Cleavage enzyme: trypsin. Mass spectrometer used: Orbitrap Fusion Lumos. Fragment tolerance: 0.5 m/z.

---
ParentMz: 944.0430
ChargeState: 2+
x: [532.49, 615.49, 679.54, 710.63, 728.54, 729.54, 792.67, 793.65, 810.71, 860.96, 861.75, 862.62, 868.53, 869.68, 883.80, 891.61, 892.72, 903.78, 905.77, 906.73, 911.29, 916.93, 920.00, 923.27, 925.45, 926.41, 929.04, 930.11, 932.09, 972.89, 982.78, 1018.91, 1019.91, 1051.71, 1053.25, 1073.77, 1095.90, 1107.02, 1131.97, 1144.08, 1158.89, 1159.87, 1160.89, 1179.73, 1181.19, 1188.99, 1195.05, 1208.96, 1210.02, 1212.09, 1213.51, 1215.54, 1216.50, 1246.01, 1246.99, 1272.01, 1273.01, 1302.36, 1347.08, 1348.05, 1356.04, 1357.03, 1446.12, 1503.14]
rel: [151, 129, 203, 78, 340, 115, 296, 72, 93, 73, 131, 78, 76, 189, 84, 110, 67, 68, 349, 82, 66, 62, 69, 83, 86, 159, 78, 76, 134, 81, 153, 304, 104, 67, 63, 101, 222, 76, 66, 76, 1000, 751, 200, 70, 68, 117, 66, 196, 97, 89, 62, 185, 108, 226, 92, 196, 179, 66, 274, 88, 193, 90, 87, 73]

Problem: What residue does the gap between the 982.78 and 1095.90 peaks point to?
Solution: Measured gap 113.12 versus residue mass 113.08: a match to leucine or isoleucine (L/I).

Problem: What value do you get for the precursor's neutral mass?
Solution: The m/z less the proton mass (1.00728), all multiplied by 2, is 1886.071 Da.

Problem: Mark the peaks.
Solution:
532.49,y4
679.54,y5
792.67,y6
905.77,y7
1018.91,y8
1131.97,y9
1188.99,y10
1246.01,y11
1347.08,y12
1446.12,y13
869.68,b9
982.78,b10
1095.90,b11
1208.96,b12
1356.04,b13
1503.14,b14
793.65,y6 isotope
906.73,y7 isotope
1019.91,y8 isotope
1210.02,b12 isotope
1246.99,y11 isotope
1348.05,y12 isotope
1357.03,b13 isotope

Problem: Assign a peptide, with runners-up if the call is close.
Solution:
1. AQELVTGGILLLM[Oxidation]FPIR (secure, 99%)

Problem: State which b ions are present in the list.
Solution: b9, b10, b11, b12, b13 and b14.

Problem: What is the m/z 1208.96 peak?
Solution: m/z 1208.96, ion b12, the first 12 residues (AQELVTGGILLL), charge 1+.

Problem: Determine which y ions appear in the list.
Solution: y4, y5, y6, y7, y8, y9, y10, y11, y12 and y13.